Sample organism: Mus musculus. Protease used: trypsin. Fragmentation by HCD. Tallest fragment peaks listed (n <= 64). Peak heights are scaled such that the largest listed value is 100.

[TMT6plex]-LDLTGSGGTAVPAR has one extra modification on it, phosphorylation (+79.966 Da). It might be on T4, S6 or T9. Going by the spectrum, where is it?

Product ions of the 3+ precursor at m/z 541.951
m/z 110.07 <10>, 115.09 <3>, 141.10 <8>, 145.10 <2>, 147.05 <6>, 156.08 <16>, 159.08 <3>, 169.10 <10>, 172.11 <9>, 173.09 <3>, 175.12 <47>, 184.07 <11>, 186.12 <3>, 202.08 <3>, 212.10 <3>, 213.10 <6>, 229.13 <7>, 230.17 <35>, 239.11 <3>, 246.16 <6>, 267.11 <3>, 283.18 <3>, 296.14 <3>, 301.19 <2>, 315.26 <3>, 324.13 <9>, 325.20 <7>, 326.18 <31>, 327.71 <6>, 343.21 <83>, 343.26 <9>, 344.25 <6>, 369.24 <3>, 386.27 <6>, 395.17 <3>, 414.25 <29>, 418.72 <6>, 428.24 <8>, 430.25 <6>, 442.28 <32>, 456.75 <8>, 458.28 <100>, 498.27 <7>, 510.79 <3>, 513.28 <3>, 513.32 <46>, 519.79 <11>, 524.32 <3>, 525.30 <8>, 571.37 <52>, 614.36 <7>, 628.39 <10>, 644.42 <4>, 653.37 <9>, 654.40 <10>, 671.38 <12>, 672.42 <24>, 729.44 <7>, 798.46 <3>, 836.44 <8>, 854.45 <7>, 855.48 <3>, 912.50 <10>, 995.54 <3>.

The signal assigned to b4 at 672.42 and b5 at 729.44 is compatible with S6 and not with T4. The ions y6 at 614.36 and y7 at 671.38 fit S6 and not T9. The modification is located at S6, i.e. [TMT6plex]-LDLTGS[Phospho]GGTAVPAR.

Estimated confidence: high
What each peak is: 141.10 is internal PA-CO; 145.10 is internal TA-CO; 159.08 is internal TG; 169.10 is internal PA; 172.11 is y3++; 173.09 is internal TA; 175.12 is y1; 229.13 is y2-NH3; 230.17 is cleaved tag; 246.16 is y2; 315.26 is a1; 325.20 is y3-H2O; 326.18 is y3-NH3; 343.21 is y3; 343.26 is b1; 442.28 is y4; 458.28 is b2; 513.32 is y5; 571.37 is b3; 614.36 is y6; 644.42 is a4; 653.37 is y7-H2O; 654.40 is b4-H2O; 671.38 is y7; 672.42 is b4; 729.44 is b5; 798.46 is b6-H3PO4; 854.45 is y10-H3PO4; 855.48 is b7-H3PO4; 912.50 is b8-H3PO4